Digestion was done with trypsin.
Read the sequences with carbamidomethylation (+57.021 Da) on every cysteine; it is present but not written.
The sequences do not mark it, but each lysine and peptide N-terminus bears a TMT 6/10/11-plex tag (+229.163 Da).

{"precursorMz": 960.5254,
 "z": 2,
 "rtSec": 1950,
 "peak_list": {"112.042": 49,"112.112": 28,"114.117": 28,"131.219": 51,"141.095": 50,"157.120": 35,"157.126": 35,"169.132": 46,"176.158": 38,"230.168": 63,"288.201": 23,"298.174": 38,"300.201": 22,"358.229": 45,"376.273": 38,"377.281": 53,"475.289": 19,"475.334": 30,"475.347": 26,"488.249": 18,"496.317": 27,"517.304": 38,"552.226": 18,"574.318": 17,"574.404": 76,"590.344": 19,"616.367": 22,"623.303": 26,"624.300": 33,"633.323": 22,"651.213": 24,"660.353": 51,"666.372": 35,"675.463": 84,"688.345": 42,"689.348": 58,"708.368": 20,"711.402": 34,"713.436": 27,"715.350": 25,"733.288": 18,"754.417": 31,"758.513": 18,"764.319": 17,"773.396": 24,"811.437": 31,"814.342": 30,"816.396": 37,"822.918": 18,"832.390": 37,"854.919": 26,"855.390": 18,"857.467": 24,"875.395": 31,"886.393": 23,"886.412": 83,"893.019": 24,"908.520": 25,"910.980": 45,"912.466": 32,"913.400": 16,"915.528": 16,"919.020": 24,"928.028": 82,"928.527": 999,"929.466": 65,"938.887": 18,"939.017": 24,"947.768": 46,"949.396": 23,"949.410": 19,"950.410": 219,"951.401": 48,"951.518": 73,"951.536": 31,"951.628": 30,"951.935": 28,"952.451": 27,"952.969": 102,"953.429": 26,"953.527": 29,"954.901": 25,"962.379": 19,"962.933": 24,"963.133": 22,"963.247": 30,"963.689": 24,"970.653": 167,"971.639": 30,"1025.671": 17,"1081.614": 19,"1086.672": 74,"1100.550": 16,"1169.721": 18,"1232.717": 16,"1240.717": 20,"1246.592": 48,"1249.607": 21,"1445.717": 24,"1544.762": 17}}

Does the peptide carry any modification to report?
Yes. Present: oxidation on M7.

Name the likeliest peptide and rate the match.
AGGSADM(ox)DPVVTVVK 99%

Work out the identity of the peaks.
y1	376.273
y2	475.347
y3	574.404
y4	675.463
y7	970.653
y9	1232.717
b2	358.229
b6	688.345
b8	950.410
b13	1445.717
b14	1544.762
y13-NH3++	773.396
b8-CH4SO	886.412
a6	660.353
prec-CH4SO++	928.527
prec-H2O++	951.518